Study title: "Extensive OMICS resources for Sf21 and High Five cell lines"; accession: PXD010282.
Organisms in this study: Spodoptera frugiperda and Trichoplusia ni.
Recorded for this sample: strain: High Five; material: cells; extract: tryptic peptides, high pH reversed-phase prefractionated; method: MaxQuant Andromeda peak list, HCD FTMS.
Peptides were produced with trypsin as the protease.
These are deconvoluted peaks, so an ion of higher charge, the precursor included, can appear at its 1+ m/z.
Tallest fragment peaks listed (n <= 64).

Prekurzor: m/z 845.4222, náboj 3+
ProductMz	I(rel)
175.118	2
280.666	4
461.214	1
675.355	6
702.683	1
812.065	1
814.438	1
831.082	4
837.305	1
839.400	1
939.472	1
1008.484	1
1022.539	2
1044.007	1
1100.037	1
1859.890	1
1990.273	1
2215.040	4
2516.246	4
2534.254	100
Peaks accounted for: 2534.254 (p+); 675.355 (y5+); 2215.040 (y18-H2O+); 280.666 (y4++); 175.118 (y1+); 461.214 (y7++); 1044.007 (y17-NH3++); 1859.890 (b16+); 1008.484 (y16-NH3++)
Best candidate: TSIEALTERLEQIEMDDTQRR
Est. probability: 0.60